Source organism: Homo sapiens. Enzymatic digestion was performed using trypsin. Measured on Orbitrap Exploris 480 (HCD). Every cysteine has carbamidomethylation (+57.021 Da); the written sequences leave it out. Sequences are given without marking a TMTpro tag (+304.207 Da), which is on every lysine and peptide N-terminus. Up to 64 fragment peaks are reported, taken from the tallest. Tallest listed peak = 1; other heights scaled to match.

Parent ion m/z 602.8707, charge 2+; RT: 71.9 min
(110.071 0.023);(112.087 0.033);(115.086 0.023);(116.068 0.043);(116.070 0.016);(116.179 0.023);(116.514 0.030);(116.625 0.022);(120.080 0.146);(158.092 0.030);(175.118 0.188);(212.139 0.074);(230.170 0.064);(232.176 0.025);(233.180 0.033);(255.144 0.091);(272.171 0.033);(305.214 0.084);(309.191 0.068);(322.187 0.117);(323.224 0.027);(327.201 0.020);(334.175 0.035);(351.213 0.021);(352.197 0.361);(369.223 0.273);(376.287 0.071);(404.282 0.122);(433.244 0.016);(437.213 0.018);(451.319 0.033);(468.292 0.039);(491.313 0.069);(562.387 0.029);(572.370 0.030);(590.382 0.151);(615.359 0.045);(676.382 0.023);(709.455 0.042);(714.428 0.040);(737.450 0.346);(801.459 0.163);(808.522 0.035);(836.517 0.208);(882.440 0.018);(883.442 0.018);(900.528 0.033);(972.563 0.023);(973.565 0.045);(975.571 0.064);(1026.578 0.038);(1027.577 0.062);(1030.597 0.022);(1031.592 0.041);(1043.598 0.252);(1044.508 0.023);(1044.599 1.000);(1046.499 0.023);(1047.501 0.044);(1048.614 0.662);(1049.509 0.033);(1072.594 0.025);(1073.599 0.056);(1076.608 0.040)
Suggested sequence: VSVFVPPR
Reliability: 99%
Modifications: only the fixed ones | Backbone bonds with an ion: 7 of 7 | Residues whose order the peaks leave open: none
Explained peaks: {"175.118": "y1", "272.171": "y2", "369.223": "y3", "468.292": "y4", "615.359": "y5", "714.428": "y6", "801.459": "y7", "404.282": "b1", "491.313": "b2", "590.382": "b3", "737.450": "b4", "836.517": "b5", "158.092": "y1-NH3", "255.144": "y2-NH3", "351.213": "y3-H2O", "352.197": "y3-NH3", "572.370": "b3-H2O", "376.287": "a1", "562.387": "a3", "709.455": "a4", "808.522": "a5", "334.175": "internal-SVF", "433.244": "internal-SVFV", "112.087": "imm(R-NH3)", "120.080": "imm(F)", "305.214": "tag ion"}